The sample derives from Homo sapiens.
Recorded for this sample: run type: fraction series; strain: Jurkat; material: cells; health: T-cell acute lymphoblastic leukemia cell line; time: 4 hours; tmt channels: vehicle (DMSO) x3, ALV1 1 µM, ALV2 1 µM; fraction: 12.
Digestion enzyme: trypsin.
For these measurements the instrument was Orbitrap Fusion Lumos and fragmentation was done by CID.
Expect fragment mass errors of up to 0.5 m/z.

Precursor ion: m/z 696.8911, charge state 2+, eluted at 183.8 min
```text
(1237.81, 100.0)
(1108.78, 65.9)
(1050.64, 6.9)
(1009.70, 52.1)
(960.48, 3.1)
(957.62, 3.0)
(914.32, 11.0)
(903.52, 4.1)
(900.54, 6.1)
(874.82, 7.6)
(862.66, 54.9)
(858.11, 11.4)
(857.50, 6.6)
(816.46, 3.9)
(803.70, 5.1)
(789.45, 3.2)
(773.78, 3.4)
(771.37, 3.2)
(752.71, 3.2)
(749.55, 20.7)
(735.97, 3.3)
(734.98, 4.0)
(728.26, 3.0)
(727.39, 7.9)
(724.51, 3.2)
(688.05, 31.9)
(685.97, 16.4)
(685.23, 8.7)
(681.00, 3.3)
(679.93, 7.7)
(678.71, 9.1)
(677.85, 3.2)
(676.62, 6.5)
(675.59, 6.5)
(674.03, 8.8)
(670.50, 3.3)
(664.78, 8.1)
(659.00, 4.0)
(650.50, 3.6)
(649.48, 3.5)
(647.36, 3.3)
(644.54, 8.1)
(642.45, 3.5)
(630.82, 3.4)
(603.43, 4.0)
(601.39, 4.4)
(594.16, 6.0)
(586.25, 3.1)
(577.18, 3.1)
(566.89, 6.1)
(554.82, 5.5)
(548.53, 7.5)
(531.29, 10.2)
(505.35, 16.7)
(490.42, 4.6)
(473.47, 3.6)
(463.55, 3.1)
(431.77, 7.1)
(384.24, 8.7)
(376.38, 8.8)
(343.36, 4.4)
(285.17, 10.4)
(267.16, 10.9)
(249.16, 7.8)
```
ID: [TMT6plex]-IFSTALFVEH, very strong
Modifications: a TMT 6/10/11-plex tag on the N-terminus
Chemical formula: C64[13C]4H102N13[15N]O17
Calculated mass: 1391.7652 Da
From protein: E3 ubiquitin-protein ligase RNF213 (RNF213, Q63HN8)
Protein positions: 3923-3932
Protein's organism: Homo sapiens
Cleavage: one end was not made by the enzyme
Order not shown by the fragments: T4-A5
Explained peaks: 285.17 = y_2; 384.24 = y_3; 531.29 = y_4; 644.54 = y_5; 816.46 = y_7; 903.52 = y_8; 1050.64 = y_9; 343.36 = b_1; 490.42 = b_2; 749.55 = b_5; 862.66 = b_6; 1009.70 = b_7; 1108.78 = b_8; 1237.81 = b_9; 267.16 = y_2-18; 650.50 = a_4; 688.05 = precursor-18^2